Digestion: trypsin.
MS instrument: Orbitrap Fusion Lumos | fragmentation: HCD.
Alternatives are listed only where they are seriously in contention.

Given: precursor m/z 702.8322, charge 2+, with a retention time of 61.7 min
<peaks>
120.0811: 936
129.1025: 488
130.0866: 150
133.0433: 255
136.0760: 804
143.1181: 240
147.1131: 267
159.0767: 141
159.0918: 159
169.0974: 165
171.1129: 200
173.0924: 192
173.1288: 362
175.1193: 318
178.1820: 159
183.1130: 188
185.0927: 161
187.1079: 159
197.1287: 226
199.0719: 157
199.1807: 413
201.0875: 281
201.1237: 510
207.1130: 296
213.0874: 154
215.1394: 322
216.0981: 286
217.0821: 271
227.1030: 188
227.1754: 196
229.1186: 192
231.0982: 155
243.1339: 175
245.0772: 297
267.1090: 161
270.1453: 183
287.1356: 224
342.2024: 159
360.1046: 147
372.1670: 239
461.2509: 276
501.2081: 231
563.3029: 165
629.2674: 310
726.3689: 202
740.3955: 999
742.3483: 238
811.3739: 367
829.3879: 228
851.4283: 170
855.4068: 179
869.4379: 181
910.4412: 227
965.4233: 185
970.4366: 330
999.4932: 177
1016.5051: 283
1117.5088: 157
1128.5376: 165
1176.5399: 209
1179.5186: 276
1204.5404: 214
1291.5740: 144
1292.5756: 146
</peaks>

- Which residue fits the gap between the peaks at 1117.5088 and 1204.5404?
  Gap 87.0316: serine (S), residue mass 87.0320.

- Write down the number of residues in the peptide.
  The peptide is 12 residues long.

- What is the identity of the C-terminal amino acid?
  K, that is, lysine.

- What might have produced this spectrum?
  #1 LSSFDEYSSELK | 0.99

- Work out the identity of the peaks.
  120.08 (immonium F) | 136.08 (immonium Y) | 201.12 (b2) | 129.10 (y1-H2O) | 173.13 (a2) | 970.44 (y8) | 147.11 (y1) | 1204.54 (y10) | 726.37 (y6) | 183.11 (b2-H2O) | 270.15 (b3-H2O) | 855.41 (y7) | 563.30 (y5) | 1117.51 (y9) | 130.09 (y1-NH3) | 1292.58 (y11 M+1) | 1291.57 (y11)

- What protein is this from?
  V-type proton ATPase subunit H (ATP6V1H, Q9UI12, Homo sapiens), residues 349 to 360; number of other genes with the same peptide: 3.

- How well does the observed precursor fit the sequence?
  Calc. m/z 702.8301, error +3.0 ppm.

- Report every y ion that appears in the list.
  y1, y5, y6, y7, y8, y9, y10 and y11.